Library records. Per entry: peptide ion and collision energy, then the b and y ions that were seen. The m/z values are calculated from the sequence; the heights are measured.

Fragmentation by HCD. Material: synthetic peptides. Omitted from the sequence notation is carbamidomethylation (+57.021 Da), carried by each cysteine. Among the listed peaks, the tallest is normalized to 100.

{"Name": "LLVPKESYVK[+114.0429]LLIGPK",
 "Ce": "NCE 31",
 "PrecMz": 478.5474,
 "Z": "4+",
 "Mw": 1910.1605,
 "m_z": [147.113, 207.639, 227.175, 244.166, 264.181, 301.187, 320.723, 326.244, 414.271, 441.792, 454.266, 527.355, 529.315, 562.338, 616.374, 636.372, 640.439, 680.895, 692.914, 744.943, 767.466, 793.469, 843.003, 882.577, 930.529, 981.646, 1029.598, 1231.741, 1360.783],
 "h": [10, 2, 95, 21, 1, 76, 2, 9, 66, 20, 3, 54, 41, 15, 1, 6, 60, 2, 3, 16, 3, 100, 2, 17, 5, 5, 2, 2, 3],
 "ion": ["y1", "y4++", "b2", "y2", "y5++", "y3", "y6++", "b3", "y4", "y7++", "y11+++", "y5", "y13+++", "y14+++", "y10++", "b10++", "y6", "y11++", "b11++", "y12++", "b7", "y13++", "y14++", "y7", "b8", "y8", "b9", "y10", "y11"]}

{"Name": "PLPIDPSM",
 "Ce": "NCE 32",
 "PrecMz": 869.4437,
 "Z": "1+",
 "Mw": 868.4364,
 "m_z": [211.144, 237.090, 308.197, 334.143, 421.281, 449.170, 536.308, 659.307, 772.391],
 "h": [61, 17, 27, 81, 8, 62, 34, 100, 8],
 "ion": ["b2", "y2", "b3", "y3", "b4", "y4", "b5", "y6", "y7"]}

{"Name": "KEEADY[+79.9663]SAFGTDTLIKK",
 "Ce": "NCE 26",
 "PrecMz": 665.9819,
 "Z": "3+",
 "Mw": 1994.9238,
 "m_z": [147.113, 258.145, 275.208, 301.715, 387.187, 388.292, 408.644, 409.753, 438.263, 452.160, 458.225, 487.679, 501.376, 511.798, 547.316, 573.251, 589.724, 590.832, 602.424, 640.248, 712.347, 717.451, 748.285, 769.861, 805.379, 816.281, 818.498, 861.369, 869.900, 875.520, 903.313, 925.416, 934.422, 974.350, 1022.588, 1121.419, 1178.440],
 "h": [24, 4, 21, 8, 4, 10, 4, 14, 35, 10, 3, 8, 4, 72, 9, 12, 4, 4, 16, 10, 10, 21, 15, 10, 17, 10, 20, 12, 25, 94, 28, 21, 36, 100, 35, 19, 3],
 "ion": ["y1", "b2", "y2", "y5++", "b3", "y3", "b6++", "y7++", "y8++", "b7++", "b4", "b8++", "y4", "y9++", "y10++", "b5", "b10++", "y11++", "y5", "b11++", "y12++", "y6", "b13++", "y13++", "y14++", "b6", "y7", "b15++", "y15++", "y8", "b7", "b16++", "y16++", "b8", "y9", "b9", "b10"]}

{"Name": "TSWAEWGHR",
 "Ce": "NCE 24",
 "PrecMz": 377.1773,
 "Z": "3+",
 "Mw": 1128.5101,
 "m_z": [156.593, 175.119, 185.103, 189.087, 278.143, 312.178, 342.664, 369.199, 378.183, 471.222, 514.738, 555.279, 684.321, 755.358],
 "h": [3, 36, 4, 39, 12, 20, 12, 69, 70, 50, 46, 100, 78, 93],
 "ion": ["y2++", "y1", "y3++", "b2", "y4++", "y2", "y5++", "y3", "y6++", "y7++", "y8++", "y4", "y5", "y6"]}

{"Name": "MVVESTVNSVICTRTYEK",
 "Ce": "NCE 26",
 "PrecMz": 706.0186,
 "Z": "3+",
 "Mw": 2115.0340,
 "m_z": [147.113, 231.116, 330.185, 459.227, 546.259, 585.303, 628.819, 685.840, 735.375, 785.898, 829.414, 893.936, 943.470, 957.446, 993.004, 1070.530, 1169.598, 1256.630, 1370.673],
 "h": [5, 34, 9, 2, 1, 1, 2, 6, 9, 9, 45, 39, 100, 4, 9, 6, 2, 1, 4],
 "ion": ["y1", "b2", "b3", "b4", "b5", "y9++", "y10++", "y11++", "y12++", "y13++", "y14++", "y15++", "y16++", "y7", "y17++", "y8", "y9", "y10", "y11"]}

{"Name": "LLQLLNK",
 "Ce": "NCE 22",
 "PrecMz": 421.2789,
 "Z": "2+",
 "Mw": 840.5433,
 "m_z": [147.113, 227.175, 261.156, 308.195, 355.234, 364.737, 374.240, 468.318, 487.324, 581.402, 615.382, 728.466],
 "h": [3, 40, 10, 6, 12, 7, 8, 4, 22, 1, 100, 23],
 "ion": ["y1", "b2", "y2", "y5++", "b3", "y6++", "y3", "b4", "y4", "b5", "y5", "y6"]}